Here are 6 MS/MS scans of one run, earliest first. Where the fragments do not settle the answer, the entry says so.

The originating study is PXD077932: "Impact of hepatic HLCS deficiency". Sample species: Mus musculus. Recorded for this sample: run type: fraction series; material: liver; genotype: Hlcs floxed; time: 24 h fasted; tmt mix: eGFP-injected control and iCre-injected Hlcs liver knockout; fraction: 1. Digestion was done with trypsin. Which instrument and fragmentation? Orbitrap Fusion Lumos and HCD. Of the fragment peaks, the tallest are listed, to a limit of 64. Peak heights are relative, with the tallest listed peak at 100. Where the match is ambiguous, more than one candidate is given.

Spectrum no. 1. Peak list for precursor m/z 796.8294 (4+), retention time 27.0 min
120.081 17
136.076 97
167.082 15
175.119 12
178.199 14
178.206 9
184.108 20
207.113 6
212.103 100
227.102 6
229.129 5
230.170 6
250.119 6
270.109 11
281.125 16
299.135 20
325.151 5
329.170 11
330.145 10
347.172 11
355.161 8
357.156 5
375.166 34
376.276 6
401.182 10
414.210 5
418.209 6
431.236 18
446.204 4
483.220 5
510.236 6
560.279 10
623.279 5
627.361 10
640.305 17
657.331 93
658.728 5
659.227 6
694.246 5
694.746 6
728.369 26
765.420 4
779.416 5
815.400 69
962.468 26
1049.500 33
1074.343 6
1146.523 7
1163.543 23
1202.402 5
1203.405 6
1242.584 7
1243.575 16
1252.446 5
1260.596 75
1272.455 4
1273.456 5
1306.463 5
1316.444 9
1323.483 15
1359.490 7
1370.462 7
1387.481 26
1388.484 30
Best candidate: DGPMC(+57.02)M(+15.99)HDNQGGAPNYYPNSFSAPEQQR
Estimated probability: 0.50
Lower-ranked matches: DGPM(+15.99)C(+57.02)MHDNQGGAPNYYPNSFSAPEQQR - 0.45
Protein match: Catalase (Cat, P24270)
Protein's organism: Mus musculus
Assignments (best match):
* 120.08 = Imm-F
* 136.08 = Imm-Y
* 175.12 = y1
* 184.11 = int(PN-CO)
* 212.10 = int(PN)
* 227.10 = int(PE)
* 270.11 = b3
* 281.13 = int(PNS-H2O)
* 299.14 = int(PNS)
* 329.17 = y5^2
* 355.16 = int(PEQ)
* 375.17 = int(PNY)
* 414.21 = y3-NH3
* 431.24 = y3
* 446.20 = int(APNY)
* 483.22 = int(PEQQ)
* 560.28 = y4
* 640.31 = y5-NH3
* 657.33 = y5
* 658.73 = b12^2
* 659.23 = b12^2 isotope
* 694.25 = b13^2
* 694.75 = b13^2 isotope
* 728.37 = y6
* 815.40 = y7
* 962.47 = y8
* 1049.50 = y9
* 1074.34 = b9
* 1146.52 = y10-NH3
* 1163.54 = y10
* 1202.40 = b10
* 1203.41 = b10 isotope
* 1242.58 = y11-H2O
* 1243.58 = y11-NH3
* 1252.45 = b12-CH4SO
* 1260.60 = y11
* 1316.44 = b12
* 1323.48 = b13-CH4SO
* 1359.49 = a13
* 1370.46 = b13-NH3
* 1387.48 = b13
* 1388.48 = b13 isotope

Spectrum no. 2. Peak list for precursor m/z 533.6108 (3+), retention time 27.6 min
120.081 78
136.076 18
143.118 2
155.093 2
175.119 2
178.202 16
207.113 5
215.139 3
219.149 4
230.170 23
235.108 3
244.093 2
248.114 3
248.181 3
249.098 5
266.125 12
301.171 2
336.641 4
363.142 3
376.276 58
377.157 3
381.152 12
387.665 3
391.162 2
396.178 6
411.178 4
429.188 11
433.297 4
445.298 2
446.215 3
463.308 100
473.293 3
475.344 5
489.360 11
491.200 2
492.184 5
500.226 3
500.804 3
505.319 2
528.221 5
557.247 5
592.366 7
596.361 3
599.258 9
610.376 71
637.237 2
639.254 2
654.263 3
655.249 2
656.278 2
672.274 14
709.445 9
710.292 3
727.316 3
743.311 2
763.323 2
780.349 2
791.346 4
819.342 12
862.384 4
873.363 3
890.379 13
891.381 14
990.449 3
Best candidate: YQHQDFAVFSK(+229.16)
Estimated probability: 0.99
Molecular formula: C72[13C]4H108N17[15N]O20
Calculated mass: 1597.8092 Da
Share of listed intensity explained: 79%
Bonds covered: 8 of 10
Protein match: Quinone oxidoreductase-like protein 2 (Cryzl2, Q3UNZ8)
Protein's organism: Mus musculus
Order not shown by the fragments: Y1-H3
Assignments:
* 120.08 = Imm-F
* 136.08 = Imm-Y
* 207.11 = int(FS-CO)
* 230.17 = cleaved tag
* 235.11 = int(FS)
* 244.09 = int(QD)
* 266.13 = int(QH)
* 336.64 = b5^2
* 376.28 = y1
* 381.15 = int(HQD)
* 391.16 = int(QDF)
* 411.18 = b3-H2O
* 429.19 = b3
* 445.30 = y2-H2O
* 463.31 = y2
* 528.22 = int(HQDF)
* 557.25 = b4
* 592.37 = y3-H2O
* 610.38 = y3
* 654.26 = b5-H2O
* 655.25 = b5-NH3
* 672.27 = b5
* 709.45 = y4
* 791.35 = a6
* 819.34 = b6
* 862.38 = a7
* 890.38 = b7
* 891.38 = b7 isotope

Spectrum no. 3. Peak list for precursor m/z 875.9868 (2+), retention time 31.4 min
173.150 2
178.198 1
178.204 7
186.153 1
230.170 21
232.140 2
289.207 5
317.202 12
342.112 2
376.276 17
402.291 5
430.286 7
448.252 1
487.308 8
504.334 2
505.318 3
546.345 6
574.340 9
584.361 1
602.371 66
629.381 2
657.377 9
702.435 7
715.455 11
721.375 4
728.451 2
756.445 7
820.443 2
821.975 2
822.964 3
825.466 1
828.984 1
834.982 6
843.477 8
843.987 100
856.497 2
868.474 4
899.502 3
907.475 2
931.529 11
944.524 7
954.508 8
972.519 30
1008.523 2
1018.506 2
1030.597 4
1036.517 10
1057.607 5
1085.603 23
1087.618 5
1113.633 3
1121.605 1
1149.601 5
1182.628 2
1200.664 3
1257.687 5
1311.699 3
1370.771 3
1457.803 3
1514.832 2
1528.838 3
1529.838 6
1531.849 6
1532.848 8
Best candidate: (+229.16)-SLGSM(+15.99)VSEIPEK(+229.16)
Estimated probability: 0.99
Molecular formula: C70[13C]8H133N15[15N]2O25S
Calculated mass: 1749.9588 Da
Share of listed intensity explained: 79%
Bonds covered: 11 of 11
Order not shown by the fragments: none
Assignments:
* 230.17 = cleaved tag
* 289.21 = a1
* 317.20 = b1
* 376.28 = y1
* 402.29 = a2
* 430.29 = b2
* 487.31 = b3
* 505.32 = y2
* 546.35 = a4
* 574.34 = b4
* 584.36 = y3-H2O
* 602.37 = y3
* 657.38 = b5-CH4SO
* 715.46 = y4
* 721.38 = b5
* 756.45 = b6-CH4SO
* 820.44 = b6
* 843.48 = b7-CH4SO
* 843.99 = precursor-CH4SO^2
* 907.48 = b7
* 931.53 = y6
* 972.52 = b8-CH4SO
* 1008.52 = a8
* 1018.51 = b8-H2O
* 1030.60 = y7
* 1036.52 = b8
* 1085.60 = b9-CH4SO
* 1113.63 = y8-CH4SO
* 1121.61 = a9
* 1149.60 = b9
* 1200.66 = y9-CH4SO
* 1257.69 = y10-CH4SO
* 1311.70 = b11-CH4SO
* 1370.77 = y11-CH4SO

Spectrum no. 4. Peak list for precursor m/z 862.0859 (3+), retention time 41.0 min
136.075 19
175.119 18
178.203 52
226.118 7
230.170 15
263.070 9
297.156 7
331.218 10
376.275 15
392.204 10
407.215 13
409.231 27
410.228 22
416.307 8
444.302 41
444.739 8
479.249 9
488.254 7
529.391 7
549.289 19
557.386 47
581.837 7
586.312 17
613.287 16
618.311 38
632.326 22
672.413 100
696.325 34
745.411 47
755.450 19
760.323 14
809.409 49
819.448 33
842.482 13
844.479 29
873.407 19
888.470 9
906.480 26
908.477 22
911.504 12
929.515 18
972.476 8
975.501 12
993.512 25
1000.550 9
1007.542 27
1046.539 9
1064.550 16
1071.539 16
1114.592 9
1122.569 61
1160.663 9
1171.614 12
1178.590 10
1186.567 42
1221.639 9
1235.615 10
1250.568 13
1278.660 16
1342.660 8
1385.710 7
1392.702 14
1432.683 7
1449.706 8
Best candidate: (+229.16)-TIIDM(+15.99)SSANGVDYVIMGM(+31.99)PHR
Estimated probability: 0.55
Lower-ranked matches: (+229.16)-TIIDM(+15.99)SSANGVDYVIM(+31.99)GMPHR - 0.35
Protein match: 2-oxoglutarate dehydrogenase complex component E1 (Ogdh, Q60597)
Protein's organism: Mus musculus
Assignments (best match):
* 136.08 = Imm-Y
* 175.12 = y1
* 230.17 = cleaved tag
* 331.22 = b1
* 392.20 = y3-NH3
* 409.23 = y3
* 416.31 = a2
* 444.30 = b2
* 529.39 = a3
* 557.39 = b3
* 672.41 = b4
* 755.45 = b5-CH4SO
* 760.32 = y6
* 819.45 = b5
* 842.48 = b6-CH4SO
* 873.41 = y7
* 888.47 = b6-H2O
* 906.48 = b6
* 929.52 = b7-CH4SO
* 972.48 = y8
* 975.50 = b7-H2O
* 993.51 = b7
* 1000.55 = b8-CH4SO
* 1046.54 = b8-H2O
* 1064.55 = b8
* 1114.59 = b9-CH4SO
* 1171.61 = b10-CH4SO
* 1178.59 = b9
* 1235.62 = b10
* 1250.57 = y10
* 1385.71 = b12-CH4SO
* 1432.68 = b12-NH3
* 1449.71 = b12

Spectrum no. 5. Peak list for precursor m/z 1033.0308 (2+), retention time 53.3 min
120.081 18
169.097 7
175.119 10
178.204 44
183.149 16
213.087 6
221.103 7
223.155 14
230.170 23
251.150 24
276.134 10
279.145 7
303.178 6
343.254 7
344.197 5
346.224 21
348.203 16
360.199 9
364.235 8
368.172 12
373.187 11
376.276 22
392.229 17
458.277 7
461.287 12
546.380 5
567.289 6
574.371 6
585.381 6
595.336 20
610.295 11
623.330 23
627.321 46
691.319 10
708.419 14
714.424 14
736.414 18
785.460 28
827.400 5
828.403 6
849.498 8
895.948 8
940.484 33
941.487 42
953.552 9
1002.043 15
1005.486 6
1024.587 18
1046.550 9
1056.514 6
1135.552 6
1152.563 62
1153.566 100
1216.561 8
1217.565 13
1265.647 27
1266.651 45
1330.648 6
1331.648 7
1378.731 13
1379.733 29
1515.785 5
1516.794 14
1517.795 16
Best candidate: AGFPIHLLPDIAEPGSM(+15.99)AGR
Estimated probability: 0.60
Lower-ranked matches: AGFPIHLLPDIAEP(+15.99)GSMAGR - 0.15
Assignments (best match):
* 120.08 = Imm-F
* 175.12 = y1
* 276.13 = b3
* 303.18 = y3
* 373.19 = b4
* 595.34 = a6
* 623.33 = b6
* 627.32 = y7-CH4SO
* 691.32 = y7
* 708.42 = a7
* 736.41 = b7
* 827.40 = y9-CH4SO
* 849.50 = b8
* 940.48 = y10-CH4SO
* 1152.56 = y12-CH4SO
* 1216.56 = y12
* 1265.65 = y13-CH4SO
* 1378.73 = y14-CH4SO
* 1515.79 = y15-CH4SO

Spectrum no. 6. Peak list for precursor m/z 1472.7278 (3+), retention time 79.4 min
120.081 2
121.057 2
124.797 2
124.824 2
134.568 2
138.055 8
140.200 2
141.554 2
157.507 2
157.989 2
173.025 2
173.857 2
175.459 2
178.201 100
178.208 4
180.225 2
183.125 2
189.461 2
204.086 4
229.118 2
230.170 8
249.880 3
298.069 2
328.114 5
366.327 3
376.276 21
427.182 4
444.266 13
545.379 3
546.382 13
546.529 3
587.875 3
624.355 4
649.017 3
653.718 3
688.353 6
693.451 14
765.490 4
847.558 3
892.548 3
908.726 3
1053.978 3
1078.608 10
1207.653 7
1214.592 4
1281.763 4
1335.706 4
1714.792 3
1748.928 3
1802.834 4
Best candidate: (+229.16)-VDPM(+15.99)PWNQTEGDVTPDDVVDLVN(+0.98)QGLQEGEQAFGIK(+229.16)
Estimated probability: 0.45
Lower-ranked matches: (+229.16)-VDPM(+15.99)PWNQTEGDVTPDDVVDLVNQGLQEGEQAFGIK(+229.16) picked at isotope +1 - 0.20; (+229.16)-VDPM(+15.99)PWNQTEGDVTPDDVVDLVNQ(+0.98)GLQEGEQAFGIK(+229.16) - 0.10; (+229.16)-VDPM(+15.99)PWN(+0.98)QTEGDVTPDDVVDLVNQGLQEGEQAFGIK(+229.16) - 0.05
Protein match: Adenosine deaminase (Ada, P03958)
Protein's organism: Mus musculus
Assignments (best match):
* 120.08 = Imm-F
* 230.17 = cleaved tag
* 328.11 = int(PDD)
* 376.28 = y1
* 427.18 = int(PDDV)
* 444.27 = b2
* 546.38 = y3
* 624.36 = b4-CH4SO
* 688.35 = b4
* 693.45 = y4
* 892.55 = y6
* 1078.61 = y8
* 1207.65 = y9
* 1335.71 = y10
* 1714.79 = b13